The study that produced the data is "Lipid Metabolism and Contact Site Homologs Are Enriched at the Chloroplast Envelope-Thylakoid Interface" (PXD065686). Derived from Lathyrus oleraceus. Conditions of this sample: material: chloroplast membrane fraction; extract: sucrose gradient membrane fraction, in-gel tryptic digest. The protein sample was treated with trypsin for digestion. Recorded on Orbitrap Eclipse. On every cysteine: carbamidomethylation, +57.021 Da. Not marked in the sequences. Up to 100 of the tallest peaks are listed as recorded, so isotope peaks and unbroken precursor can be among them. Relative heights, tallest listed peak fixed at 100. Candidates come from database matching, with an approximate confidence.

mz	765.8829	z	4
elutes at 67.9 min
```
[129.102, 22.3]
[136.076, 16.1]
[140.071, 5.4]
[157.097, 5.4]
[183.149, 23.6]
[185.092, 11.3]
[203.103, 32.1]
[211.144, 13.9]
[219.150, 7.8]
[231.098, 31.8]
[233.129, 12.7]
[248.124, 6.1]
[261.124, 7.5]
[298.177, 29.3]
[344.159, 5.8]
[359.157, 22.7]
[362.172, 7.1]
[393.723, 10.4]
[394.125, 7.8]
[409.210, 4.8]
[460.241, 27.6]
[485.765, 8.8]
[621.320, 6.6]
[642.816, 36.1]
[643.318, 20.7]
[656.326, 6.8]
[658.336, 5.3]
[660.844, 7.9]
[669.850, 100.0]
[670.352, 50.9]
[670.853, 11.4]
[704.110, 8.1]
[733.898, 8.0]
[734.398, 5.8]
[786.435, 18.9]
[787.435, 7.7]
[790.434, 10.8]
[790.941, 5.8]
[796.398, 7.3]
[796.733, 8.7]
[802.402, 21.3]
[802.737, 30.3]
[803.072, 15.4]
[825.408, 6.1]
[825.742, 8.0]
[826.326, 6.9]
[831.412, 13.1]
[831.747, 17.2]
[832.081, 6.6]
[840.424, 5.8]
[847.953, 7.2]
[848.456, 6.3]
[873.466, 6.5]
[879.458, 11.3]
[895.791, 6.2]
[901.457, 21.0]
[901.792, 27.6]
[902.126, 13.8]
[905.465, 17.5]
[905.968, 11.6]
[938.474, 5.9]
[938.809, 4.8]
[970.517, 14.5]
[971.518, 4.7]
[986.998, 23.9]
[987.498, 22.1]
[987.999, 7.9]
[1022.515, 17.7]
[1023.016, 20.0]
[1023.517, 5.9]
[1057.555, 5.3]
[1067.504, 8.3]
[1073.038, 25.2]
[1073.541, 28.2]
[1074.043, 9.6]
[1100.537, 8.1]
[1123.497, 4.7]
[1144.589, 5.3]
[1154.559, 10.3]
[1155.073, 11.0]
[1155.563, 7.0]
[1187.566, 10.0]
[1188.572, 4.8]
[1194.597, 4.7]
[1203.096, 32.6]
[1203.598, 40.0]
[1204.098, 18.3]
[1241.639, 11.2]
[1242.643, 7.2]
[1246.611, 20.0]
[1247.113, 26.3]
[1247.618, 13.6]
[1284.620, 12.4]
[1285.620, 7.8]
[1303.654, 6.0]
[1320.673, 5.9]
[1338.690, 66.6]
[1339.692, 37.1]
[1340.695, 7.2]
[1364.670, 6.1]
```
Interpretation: TEQPLSPYTAYDDLKPPSSPSPTKPSEK 99%
Matched intensity: 83%
Backbone bonds with an ion: 19 of 27
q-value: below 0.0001
Order taken from the database: T1-E2, P4-L5, P7-Y8, P22-K24, P25-K28
Ion assignments: 460.241: y4; 786.435: y7 +PTK; 393.723: y7(2+); 873.466: y8 +S; 970.517: y9 +P; 485.765: y9(2+); 1057.555: y10 +S; 1144.589: y11 +S; 1241.639: y12 +P; 621.320: y12(2+); 1338.690: y13 +P; 669.850: y13(2+); 733.898: y14(2+) +K; 790.434: y15(2+) +L; 847.953: y16(2+) +D; 905.465: y17(2+) +D; 986.998: y18(2+) +Y; 658.336: y18(3+); 1022.515: y19(2+) +A; 1073.038: y20(2+) +T; 1203.096: y22(2+) +PY; 802.402: y22(3+); 1246.611: y23(2+) +S; 831.412: y23(3+); 901.457: y25(3+) +PL; 231.098: b2 +TE; 359.157: b3 +Q; 656.326: b6 +PLS; 129.102: y1-18; 1320.673: y13-18; 660.844: y13-18(2+); 1194.597: y22-17(2+); 203.103: a2; 157.097: int(SP-28); 183.149: int(PL-28); 185.092: int(SP); 211.144: int(PL); 233.129: int(PY-28); 261.124: int(PY); 298.177: int(PLS); 344.159: int(PYT-18); 362.172: int(PYT); 394.125: int(YDD); 136.076: Y immonium; 670.352: y13(2+)+i; 670.853: y13(2+)+2i; 734.398: y14(2+)+i; 787.435: y7+i; 790.941: y15(2+)+i; 802.737: y22(3+)+i; 803.072: y22(3+)+2i; 831.747: y23(3+)+i; 832.081: y23(3+)+2i; 848.456: y16(2+)+i; 901.792: y25(3+)+i; 902.126: y25(3+)+2i; 905.968: y17(2+)+i; 971.518: y9+i; 987.498: y18(2+)+i; 987.999: y18(2+)+2i; 1023.016: y19(2+)+i; 1023.517: y19(2+)+2i; 1073.541: y20(2+)+i; 1074.043: y20(2+)+2i; 1203.598: y22(2+)+i; 1204.098: y22(2+)+2i; 1242.643: y12+i; 1247.113: y23(2+)+i; 1247.618: y23(2+)+2i; 1339.692: y13+i; 1340.695: y13+2i